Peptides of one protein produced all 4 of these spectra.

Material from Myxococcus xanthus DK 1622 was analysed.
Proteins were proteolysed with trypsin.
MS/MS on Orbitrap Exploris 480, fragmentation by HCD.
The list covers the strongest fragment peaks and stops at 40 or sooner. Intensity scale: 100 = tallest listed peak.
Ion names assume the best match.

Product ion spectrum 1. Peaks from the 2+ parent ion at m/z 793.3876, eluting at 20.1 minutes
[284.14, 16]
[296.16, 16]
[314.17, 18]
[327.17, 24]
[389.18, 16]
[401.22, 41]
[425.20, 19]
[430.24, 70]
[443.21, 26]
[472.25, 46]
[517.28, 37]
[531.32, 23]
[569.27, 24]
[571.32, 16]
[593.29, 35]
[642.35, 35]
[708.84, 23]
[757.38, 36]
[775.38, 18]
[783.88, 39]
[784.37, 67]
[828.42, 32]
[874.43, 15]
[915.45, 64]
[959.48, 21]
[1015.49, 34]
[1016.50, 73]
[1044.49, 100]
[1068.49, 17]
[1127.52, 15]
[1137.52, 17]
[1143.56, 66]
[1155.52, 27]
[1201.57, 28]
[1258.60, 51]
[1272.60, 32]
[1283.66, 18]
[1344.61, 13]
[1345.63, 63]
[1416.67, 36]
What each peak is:
y3+ 401.22
y4+ 472.25
y5+ 571.32
y7+ 757.38
y8+ 828.42
y9+ 915.45
y10+ 1044.49
y11+ 1143.56
y12+ 1272.60
b3+ 314.17
b4+ 443.21
b3-H2O+ 296.16
b4-H2O+ 425.20
parent-H2O++ 784.37
Likeliest peptide: EALEVESADAVAPER
P(correct): 0.99

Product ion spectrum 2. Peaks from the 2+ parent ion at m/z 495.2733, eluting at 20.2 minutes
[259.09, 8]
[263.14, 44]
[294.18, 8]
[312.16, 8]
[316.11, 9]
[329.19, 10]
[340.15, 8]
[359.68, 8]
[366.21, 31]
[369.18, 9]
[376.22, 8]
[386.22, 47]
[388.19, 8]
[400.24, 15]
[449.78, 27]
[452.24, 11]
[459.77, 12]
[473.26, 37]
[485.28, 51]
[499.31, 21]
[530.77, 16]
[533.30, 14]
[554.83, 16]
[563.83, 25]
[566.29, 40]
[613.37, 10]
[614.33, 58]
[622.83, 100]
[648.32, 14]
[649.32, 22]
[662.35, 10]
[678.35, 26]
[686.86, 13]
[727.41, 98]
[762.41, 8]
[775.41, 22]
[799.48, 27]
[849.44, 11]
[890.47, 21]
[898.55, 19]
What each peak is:
y3+ 329.19
y4+ 386.22
y5+ 485.28
y6+ 614.33
y7+ 727.41
y8+ 890.47
b2+ 263.14
b3+ 376.22
Likeliest peptide: VYLEVGPGR
P(correct): 0.99

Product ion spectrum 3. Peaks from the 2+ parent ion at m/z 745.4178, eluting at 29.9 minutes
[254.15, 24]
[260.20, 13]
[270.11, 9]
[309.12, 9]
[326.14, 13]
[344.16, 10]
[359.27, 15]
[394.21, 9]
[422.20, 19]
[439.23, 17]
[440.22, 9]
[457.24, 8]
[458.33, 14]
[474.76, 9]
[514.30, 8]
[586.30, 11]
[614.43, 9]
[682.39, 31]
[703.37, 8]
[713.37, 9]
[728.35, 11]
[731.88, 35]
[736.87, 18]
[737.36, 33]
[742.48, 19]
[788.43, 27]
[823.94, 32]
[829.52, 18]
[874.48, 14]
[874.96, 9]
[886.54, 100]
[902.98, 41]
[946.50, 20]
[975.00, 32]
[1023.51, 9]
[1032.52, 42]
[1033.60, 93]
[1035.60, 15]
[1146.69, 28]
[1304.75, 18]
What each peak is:
y2+ 260.20
y3+ 359.27
y4+ 458.33
y6+ 614.43
y8+ 742.48
y9+ 829.52
y10+ 886.54
y11+ 1033.60
y12+ 1146.69
y14+ 1304.75
b4+ 344.16
b5+ 457.24
b12+ 1032.52
b4-H2O+ 326.14
b5-H2O+ 439.23
b5-NH3+ 440.22
b6-H2O+ 586.30
Likeliest peptide: GQGTLFGSGAGVVVLK
P(correct): 0.90

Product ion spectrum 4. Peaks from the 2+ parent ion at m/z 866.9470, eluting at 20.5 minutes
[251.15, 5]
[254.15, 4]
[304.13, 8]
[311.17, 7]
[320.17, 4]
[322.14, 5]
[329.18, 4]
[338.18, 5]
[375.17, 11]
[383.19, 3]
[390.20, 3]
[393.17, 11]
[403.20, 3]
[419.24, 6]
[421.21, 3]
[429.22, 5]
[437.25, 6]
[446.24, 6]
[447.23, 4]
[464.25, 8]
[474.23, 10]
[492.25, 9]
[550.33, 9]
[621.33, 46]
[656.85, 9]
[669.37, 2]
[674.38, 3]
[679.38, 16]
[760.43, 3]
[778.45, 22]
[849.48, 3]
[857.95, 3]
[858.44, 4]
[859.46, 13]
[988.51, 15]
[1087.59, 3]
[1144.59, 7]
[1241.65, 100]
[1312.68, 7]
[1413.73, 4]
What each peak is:
y6+ 674.38
y8+ 859.46
y9+ 988.51
y11+ 1144.59
y12+ 1241.65
y12++ 621.33
y13+ 1312.68
y13++ 656.85
y14+ 1413.73
b4+ 421.21
b5+ 492.25
b4-H2O+ 403.20
b5-H2O+ 474.23
a5+ 464.25
int(PGV) 254.15
int(GYT-H2O) 304.13
int(GYT) 322.14
int(PGVE) 383.19
int(GYTA) 393.17
Likeliest peptide: VGYTAPGVEGQSEVIAR
P(correct): 0.99

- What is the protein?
  Polyketide synthase type I (MXAN_3620, Q1D6B6).